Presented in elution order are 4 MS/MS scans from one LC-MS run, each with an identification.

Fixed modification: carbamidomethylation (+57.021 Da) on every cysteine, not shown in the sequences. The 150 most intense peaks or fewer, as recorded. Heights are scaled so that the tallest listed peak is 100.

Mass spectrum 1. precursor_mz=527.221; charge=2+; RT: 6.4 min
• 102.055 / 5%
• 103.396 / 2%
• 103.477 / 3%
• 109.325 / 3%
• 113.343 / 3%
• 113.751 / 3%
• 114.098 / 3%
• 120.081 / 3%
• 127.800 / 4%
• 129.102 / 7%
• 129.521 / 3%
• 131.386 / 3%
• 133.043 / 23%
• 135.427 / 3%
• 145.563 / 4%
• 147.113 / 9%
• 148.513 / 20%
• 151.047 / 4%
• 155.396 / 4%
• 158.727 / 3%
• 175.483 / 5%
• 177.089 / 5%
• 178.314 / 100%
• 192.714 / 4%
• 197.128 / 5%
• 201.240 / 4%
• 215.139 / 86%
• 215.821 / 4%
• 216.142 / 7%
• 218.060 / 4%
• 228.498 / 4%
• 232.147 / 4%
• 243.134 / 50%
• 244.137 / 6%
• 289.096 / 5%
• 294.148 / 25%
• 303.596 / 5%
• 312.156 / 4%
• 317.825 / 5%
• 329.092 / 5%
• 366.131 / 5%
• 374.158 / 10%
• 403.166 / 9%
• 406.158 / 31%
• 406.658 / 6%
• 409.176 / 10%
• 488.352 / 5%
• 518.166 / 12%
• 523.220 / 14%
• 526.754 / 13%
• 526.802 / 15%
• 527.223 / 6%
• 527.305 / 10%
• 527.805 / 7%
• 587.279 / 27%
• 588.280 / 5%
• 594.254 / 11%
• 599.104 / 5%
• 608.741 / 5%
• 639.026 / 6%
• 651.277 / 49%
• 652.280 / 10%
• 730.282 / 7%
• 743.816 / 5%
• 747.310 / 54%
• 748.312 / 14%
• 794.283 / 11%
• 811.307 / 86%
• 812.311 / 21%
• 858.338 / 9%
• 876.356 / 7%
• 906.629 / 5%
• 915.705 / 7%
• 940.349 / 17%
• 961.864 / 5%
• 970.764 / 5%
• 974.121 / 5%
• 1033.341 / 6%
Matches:
1. LECGANDM(+15.99)K 0.99
Molecular formula: C40H68N12O17S2 | Protein's organism: Homo sapiens | Residues whose order the peaks leave open: none
Marked peaks:
102.06: imm(E)
129.10: y1-H2O
133.04: imm(C(cam))
147.11: y1
215.14: a2
216.14: a2+i
218.06: CG internal
243.13: b2
244.14: b2+i
289.10: CGA internal
294.15: y2
374.16: y7-CH4SO^2
403.17: b3
406.16: y7^2
406.66: y7^2+i
409.18: y3
523.22: y4
527.22: precursor^2
587.28: y6-CH4SO
588.28: y6-CH4SO+i
594.25: y5
651.28: y6
652.28: y6+i
747.31: y7-CH4SO
748.31: y7-CH4SO+i
794.28: y7-NH3
811.31: y7
812.31: y7+i
876.36: y8-CH4SO
940.35: y8

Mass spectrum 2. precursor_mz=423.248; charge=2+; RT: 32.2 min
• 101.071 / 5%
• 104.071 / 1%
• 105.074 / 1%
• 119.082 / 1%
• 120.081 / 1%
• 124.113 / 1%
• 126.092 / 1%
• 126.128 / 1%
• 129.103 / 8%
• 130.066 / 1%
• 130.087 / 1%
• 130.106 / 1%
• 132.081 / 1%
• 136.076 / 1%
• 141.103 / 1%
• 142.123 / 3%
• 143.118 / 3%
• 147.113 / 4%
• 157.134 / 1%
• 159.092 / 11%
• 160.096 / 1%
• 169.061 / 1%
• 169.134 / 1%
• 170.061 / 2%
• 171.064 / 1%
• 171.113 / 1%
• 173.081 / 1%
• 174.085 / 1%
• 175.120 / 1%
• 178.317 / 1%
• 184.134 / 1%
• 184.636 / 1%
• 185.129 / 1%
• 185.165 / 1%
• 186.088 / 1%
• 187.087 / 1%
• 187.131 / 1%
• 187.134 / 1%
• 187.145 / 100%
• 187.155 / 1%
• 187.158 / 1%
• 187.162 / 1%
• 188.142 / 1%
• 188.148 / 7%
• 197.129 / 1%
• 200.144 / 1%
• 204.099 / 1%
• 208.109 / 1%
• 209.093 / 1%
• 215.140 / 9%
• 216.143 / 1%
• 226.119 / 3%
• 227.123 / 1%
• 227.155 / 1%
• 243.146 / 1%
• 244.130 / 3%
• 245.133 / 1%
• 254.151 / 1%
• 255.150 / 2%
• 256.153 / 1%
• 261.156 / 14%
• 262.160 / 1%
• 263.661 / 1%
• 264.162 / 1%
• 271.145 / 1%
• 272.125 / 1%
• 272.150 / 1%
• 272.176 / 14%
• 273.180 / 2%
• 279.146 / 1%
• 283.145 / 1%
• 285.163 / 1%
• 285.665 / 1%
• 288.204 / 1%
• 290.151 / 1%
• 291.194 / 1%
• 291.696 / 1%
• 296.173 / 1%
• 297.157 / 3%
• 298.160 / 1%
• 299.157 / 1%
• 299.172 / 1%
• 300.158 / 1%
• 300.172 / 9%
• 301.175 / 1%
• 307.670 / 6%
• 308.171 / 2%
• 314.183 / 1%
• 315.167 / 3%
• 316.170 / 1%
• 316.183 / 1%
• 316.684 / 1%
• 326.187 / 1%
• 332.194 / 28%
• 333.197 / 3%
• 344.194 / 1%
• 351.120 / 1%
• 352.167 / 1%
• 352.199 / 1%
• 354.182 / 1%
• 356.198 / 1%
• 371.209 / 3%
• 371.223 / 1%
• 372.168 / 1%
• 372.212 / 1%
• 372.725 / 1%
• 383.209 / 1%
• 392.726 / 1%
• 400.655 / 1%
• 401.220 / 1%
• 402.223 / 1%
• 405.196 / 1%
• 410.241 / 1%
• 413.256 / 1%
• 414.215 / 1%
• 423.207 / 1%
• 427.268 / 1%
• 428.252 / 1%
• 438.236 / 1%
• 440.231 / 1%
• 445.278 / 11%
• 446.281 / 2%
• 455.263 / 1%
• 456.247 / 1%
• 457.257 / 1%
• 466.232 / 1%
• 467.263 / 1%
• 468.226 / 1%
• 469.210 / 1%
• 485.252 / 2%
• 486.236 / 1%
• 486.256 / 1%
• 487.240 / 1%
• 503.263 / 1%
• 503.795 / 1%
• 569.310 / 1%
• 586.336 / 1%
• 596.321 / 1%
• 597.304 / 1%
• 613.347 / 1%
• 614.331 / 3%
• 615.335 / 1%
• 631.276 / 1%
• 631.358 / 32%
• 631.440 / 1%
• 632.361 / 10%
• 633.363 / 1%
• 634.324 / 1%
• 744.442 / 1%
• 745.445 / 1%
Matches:
1. TIWIANK 0.99
Molecular formula: C40H64N10O10 | Protein's organism: Homo sapiens | Residues whose order the peaks leave open: none
Marked peaks:
129.10: y1-H2O
130.09: y1-NH3
130.11: y1-H2O+i
147.11: y1
157.13: IA-CO internal
159.09: imm(W)
160.10: imm(W)+i
185.13: IA internal
186.09: AN internal
187.15: a2
197.13: b2-H2O
215.14: b2
216.14: b2+i
243.15: y2-H2O
244.13: y2-NH3
245.13: y2-NH3+i
261.16: y2
262.16: y2+i
272.18: IW-CO internal
273.18: IW-CO internal+i
299.17: IAN internal
300.17: IW internal
301.18: IW internal+i
307.67: y5-NH3^2
308.17: y5-NH3^2+i
314.18: y3-H2O
315.17: y3-NH3
316.17: y3-NH3+i
316.18: y5^2
316.68: y5^2+i
332.19: y3
333.20: y3+i
371.21: WIA internal
372.21: WIA internal+i
372.73: y6^2
383.21: b3-H2O
401.22: b3
402.22: b3+i
413.26: IWI internal
427.27: y4-H2O
428.25: y4-NH3
445.28: y4
446.28: y4+i
485.25: WIAN internal
486.26: WIAN internal+i
614.33: y5-NH3
615.34: y5-NH3+i
631.36: y5
632.36: y5+i
633.36: y5+2i
744.44: y6
745.45: y6+i

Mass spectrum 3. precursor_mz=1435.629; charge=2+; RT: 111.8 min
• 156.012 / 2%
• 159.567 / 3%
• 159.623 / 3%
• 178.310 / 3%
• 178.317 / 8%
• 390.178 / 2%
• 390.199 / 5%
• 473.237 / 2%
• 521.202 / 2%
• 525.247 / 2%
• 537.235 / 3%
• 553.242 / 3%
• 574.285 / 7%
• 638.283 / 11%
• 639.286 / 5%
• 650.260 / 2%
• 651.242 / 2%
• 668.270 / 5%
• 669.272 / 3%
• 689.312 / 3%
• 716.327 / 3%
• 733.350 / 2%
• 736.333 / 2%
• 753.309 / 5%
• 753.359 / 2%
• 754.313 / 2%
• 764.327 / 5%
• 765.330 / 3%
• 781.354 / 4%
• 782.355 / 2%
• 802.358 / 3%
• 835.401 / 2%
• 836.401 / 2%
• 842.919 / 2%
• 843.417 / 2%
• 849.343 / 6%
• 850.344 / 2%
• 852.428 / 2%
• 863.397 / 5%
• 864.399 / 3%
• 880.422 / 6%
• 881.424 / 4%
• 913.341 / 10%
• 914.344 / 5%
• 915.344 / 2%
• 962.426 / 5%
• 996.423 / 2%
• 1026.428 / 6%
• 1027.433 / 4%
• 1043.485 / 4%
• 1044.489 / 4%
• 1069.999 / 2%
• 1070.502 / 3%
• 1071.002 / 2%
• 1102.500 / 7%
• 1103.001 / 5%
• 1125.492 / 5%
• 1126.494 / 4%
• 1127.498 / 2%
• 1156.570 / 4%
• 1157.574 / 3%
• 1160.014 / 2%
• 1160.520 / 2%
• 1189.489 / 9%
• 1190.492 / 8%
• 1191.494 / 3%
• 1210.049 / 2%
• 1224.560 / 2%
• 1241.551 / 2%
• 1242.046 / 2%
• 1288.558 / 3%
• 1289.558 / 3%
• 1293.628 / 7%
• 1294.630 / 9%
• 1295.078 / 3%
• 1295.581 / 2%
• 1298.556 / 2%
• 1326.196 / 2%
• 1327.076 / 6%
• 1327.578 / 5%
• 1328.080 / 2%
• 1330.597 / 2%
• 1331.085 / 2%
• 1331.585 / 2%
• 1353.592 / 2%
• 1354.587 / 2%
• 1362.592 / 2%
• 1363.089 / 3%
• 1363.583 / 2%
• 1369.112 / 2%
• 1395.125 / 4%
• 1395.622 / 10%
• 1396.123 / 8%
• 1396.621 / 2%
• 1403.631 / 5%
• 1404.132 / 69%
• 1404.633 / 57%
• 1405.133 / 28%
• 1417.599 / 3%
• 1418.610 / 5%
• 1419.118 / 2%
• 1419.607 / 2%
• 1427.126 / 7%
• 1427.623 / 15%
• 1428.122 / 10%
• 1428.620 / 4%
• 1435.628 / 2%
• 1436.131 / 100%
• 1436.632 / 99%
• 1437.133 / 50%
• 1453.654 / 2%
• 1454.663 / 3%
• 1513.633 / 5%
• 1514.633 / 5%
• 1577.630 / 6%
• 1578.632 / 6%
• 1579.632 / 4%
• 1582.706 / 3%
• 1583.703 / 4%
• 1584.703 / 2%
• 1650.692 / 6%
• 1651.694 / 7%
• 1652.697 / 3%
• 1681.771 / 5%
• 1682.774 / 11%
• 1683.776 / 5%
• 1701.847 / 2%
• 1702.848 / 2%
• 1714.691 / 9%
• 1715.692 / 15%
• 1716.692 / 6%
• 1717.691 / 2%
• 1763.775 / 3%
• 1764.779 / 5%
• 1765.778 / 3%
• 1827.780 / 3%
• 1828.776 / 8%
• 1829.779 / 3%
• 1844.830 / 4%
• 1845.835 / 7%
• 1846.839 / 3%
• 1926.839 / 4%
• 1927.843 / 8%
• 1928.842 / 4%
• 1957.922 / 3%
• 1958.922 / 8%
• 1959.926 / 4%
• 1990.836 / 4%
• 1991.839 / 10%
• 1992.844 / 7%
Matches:
1. FAGNYDLVYLHCEVYLCDTM(+15.99)NEK 0.99
Molecular formula: C126H184N30O41S3 | Protein's organism: Homo sapiens | Residues whose order the peaks leave open: F1-N4, N21-K23
Marked peaks:
390.18: b4
390.20: y3
473.24: y4-CH4SO
525.25: a5
537.24: y4
553.24: b5
574.29: y5-CH4SO
638.28: y5
639.29: y5+i
650.26: b6-H2O
651.24: b6-NH3
668.27: b6
669.27: b6+i
689.31: y6-CH4SO
753.31: y6
753.36: a7
754.31: y6+i
764.33: b7-NH3
765.33: b7-NH3+i
781.35: b7
782.36: b7+i
849.34: y13-NH3^2
852.43: a8
863.40: b8-NH3
864.40: b8-NH3+i
880.42: b8
881.42: b8+i
913.34: y7
914.34: y7+i
915.34: y7+2i
962.43: y8-CH4SO
1026.43: y8
1027.43: y8+i
1043.49: b9
1044.49: b9+i
1125.49: y9-CH4SO
1126.49: y9-CH4SO+i
1127.50: y9-CH4SO+2i
1156.57: b10
1157.57: b10+i
1189.49: y9
1190.49: y9+i
1191.49: y9+2i
1224.56: y10-CH4SO
1288.56: y10
1289.56: y10+i
1293.63: b11
1294.63: b11+i
1403.63: precursor-CH4SO^2
1417.60: y11
1427.13: precursor-NH3^2
1427.62: precursor-NH3^2+i
1428.12: precursor-NH3^2+2i
1428.62: precursor-NH3^2+3i
1435.63: precursor^2
1453.65: b12
1454.66: b12+i
1513.63: y12-CH4SO
1514.63: y12-CH4SO+i
1577.63: y12
1578.63: y12+i
1579.63: y12+2i
1582.71: b13
1583.70: b13+i
1584.70: b13+2i
1650.69: y13-CH4SO
1651.69: y13-CH4SO+i
1652.70: y13-CH4SO+2i
1681.77: b14
1682.77: b14+i
1683.78: b14+2i
1714.69: y13
1715.69: y13+i
1716.69: y13+2i
1717.69: y13+3i
1763.78: y14-CH4SO
1764.78: y14-CH4SO+i
1765.78: y14-CH4SO+2i
1827.78: y14
1844.83: b15
1845.84: b15+i
1846.84: b15+2i
1926.84: y15-CH4SO
1927.84: y15-CH4SO+i
1928.84: y15-CH4SO+2i
1957.92: b16
1990.84: y15
1991.84: y15+i
1992.84: y15+2i

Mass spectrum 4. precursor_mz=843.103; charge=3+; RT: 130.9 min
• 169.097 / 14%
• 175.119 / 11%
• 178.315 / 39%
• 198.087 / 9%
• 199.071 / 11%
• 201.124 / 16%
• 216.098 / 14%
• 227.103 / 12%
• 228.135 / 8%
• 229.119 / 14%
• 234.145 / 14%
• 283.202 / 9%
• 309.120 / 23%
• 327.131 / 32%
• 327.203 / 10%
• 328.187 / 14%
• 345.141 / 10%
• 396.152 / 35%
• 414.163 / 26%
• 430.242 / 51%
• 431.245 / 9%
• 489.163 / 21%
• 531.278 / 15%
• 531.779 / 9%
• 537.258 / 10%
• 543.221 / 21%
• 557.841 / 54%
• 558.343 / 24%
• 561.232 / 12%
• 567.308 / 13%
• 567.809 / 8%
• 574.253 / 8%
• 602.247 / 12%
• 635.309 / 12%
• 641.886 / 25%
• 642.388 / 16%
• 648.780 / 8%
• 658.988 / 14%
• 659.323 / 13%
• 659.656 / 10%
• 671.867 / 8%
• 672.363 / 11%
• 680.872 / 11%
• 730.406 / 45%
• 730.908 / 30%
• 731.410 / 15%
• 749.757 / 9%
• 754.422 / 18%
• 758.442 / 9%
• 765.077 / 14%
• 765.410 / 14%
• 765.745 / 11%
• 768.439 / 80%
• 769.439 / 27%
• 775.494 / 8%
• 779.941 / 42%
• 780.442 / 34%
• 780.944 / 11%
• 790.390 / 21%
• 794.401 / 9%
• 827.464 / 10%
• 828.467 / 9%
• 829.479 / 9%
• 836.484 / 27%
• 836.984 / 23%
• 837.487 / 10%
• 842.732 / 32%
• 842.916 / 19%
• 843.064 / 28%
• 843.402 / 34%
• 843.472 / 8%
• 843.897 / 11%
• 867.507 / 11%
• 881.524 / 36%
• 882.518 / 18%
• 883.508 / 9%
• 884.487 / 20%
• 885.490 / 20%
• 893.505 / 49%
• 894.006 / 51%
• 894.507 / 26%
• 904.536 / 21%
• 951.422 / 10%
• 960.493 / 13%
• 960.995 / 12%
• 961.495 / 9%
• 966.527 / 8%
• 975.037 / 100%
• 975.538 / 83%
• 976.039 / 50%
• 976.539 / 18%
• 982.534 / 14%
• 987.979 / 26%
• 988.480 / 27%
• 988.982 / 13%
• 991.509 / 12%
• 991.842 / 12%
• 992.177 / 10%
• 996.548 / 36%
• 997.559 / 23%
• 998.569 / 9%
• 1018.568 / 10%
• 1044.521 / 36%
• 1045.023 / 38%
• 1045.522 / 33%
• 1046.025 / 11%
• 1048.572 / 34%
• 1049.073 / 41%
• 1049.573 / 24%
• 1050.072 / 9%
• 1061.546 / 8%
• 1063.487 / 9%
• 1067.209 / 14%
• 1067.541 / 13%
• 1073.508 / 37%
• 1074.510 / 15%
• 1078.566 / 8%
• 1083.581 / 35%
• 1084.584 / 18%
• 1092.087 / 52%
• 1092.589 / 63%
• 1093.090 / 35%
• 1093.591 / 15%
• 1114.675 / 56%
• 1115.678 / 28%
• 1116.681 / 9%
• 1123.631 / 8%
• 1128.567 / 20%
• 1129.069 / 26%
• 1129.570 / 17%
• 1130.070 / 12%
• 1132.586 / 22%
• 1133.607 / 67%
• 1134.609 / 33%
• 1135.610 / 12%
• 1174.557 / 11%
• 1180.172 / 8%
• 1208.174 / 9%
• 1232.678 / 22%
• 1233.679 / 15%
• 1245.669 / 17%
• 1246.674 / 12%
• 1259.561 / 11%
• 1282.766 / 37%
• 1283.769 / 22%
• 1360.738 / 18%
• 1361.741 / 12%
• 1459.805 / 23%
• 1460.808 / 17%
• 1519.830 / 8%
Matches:
1. ESQSFYNLVVQVHDLPQIPASR 0.99
Molecular formula: C113H175N31O35 | Protein's organism: Homo sapiens | Residues whose order the peaks leave open: E1-Q3, P16-I18, P19-S21
Marked peaks:
169.10: PA internal
175.12: y1
198.09: SQ-H2O internal
199.07: b2-H2O
201.12: DL-CO internal
216.10: SQ internal
228.14: NL internal
229.12: DL internal
327.13: b3-H2O
327.20: NLV internal
345.14: b3
414.16: b4-H2O
430.24: y4
431.25: y4+i
561.23: b5-H2O
567.31: y10^2
567.81: y10^2+i
671.87: y12-H2O^2
672.36: y12-NH3^2
680.87: y12^2
730.41: y13^2
730.91: y13^2+i
731.41: y13^2+2i
768.44: y7
769.44: y7+i
779.94: y14^2
780.44: y14^2+i
780.94: y14^2+2i
836.48: y15^2
836.98: y15^2+i
837.49: y15^2+2i
881.52: y8
893.51: y16^2
894.01: y16^2+i
894.51: y16^2+2i
951.42: b8-H2O
966.53: y17-NH3^2
975.04: y17^2
975.54: y17^2+i
976.04: y17^2+2i
976.54: y17^2+3i
996.55: y9
997.56: y9+i
998.57: y9+2i
1048.57: y18^2
1049.07: y18^2+i
1049.57: y18^2+2i
1050.07: y18^2+3i
1083.58: y19-NH3^2
1092.09: y19^2
1092.59: y19^2+i
1093.09: y19^2+2i
1093.59: y19^2+3i
1133.61: y10
1134.61: y10+i
1135.61: y10+2i
1232.68: y11
1233.68: y11+i
1360.74: y12
1361.74: y12+i
1459.81: y13
1460.81: y13+i

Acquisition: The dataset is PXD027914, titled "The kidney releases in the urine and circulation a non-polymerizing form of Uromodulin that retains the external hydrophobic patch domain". Sample source (organism): Homo sapiens. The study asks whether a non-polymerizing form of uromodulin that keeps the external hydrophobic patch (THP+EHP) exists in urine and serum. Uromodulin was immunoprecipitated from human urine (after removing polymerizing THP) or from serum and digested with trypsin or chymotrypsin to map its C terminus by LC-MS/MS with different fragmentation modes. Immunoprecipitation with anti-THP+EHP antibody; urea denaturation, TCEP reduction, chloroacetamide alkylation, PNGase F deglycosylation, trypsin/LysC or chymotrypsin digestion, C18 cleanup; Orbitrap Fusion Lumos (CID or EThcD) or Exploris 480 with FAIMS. Conditions of this sample: method: Orbitrap Fusion Lumos, trypsin digest, EThcD. Peptides were produced with trypsin as the protease. Ions fragmented via HCD.